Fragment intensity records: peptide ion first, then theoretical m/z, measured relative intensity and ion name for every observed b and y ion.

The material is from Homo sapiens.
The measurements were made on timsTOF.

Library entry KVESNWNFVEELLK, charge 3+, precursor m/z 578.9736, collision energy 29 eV
373.281	100	y3
502.324	61	y4
503.243	95	b8++
558.288	63	b5
631.366	81	y5
730.435	58	y6
744.367	85	b6
858.410	99	b7
877.503	98	y7
991.546	51	y8

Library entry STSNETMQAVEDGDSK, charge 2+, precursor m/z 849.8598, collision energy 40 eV
390.162	54	b4
406.193	56	y4
519.205	100	b5
521.220	48	y5
620.252	31	b6
650.263	56	y6
749.331	19	y7
820.368	98	y8
879.351	78	b8
948.427	17	y9
950.388	57	b9
1079.467	7	y10
1178.499	34	b11
1180.515	22	y11
1423.601	50	y13

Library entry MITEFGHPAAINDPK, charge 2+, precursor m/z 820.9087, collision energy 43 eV
244.166	79	y2
475.222	100	b4
622.291	38	b5
816.371	47	b7
825.446	62	y8
962.505	79	y9
1019.527	18	y10
1166.595	51	y11
1168.582	26	b11